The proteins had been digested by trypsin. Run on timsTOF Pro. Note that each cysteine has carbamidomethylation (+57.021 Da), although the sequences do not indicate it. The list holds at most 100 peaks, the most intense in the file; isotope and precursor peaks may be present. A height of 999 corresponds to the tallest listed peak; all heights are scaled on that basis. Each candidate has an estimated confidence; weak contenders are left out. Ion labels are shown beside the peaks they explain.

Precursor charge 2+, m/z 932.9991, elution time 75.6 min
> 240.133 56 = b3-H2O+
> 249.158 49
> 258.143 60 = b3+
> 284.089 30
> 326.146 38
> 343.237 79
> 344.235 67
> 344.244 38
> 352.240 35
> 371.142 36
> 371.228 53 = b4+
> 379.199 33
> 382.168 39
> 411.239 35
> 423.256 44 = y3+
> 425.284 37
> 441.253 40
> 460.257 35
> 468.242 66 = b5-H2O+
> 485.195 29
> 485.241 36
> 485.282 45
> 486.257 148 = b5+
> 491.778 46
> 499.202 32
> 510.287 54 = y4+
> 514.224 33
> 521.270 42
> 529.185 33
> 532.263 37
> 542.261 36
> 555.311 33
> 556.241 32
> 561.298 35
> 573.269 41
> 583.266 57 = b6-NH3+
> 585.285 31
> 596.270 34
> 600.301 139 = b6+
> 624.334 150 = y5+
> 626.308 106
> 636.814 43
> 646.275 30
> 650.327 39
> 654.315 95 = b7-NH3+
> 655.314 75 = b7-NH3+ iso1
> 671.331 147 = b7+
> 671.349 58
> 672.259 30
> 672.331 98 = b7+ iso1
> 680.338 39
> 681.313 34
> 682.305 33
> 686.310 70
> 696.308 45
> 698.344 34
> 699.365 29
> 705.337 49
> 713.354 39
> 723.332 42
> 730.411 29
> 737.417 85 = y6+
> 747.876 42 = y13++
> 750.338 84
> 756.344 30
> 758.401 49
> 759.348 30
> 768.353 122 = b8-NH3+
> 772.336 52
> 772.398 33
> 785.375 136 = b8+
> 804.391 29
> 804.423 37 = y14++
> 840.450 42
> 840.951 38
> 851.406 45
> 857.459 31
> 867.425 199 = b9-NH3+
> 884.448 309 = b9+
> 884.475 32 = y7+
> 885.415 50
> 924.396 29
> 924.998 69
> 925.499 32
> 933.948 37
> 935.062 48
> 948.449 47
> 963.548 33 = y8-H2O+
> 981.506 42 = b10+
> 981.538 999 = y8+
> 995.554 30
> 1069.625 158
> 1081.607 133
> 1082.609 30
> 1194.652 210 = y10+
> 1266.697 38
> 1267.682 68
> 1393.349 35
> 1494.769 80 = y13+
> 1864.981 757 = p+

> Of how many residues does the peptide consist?
Residue count: 17.

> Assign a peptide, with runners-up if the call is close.
VSAIDNANVPFINSLYK, probability 99%

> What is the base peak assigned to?
The peak at m/z 981.538 is assigned to y8+, which represents the last 8 residues (PFINSLYK), charge 1+.

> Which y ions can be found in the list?
y3, y4, y5, y6, y7, y8, y10, y13 and y14.

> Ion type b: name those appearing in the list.
b3, b4, b5, b6, b7, b8, b9 and b10.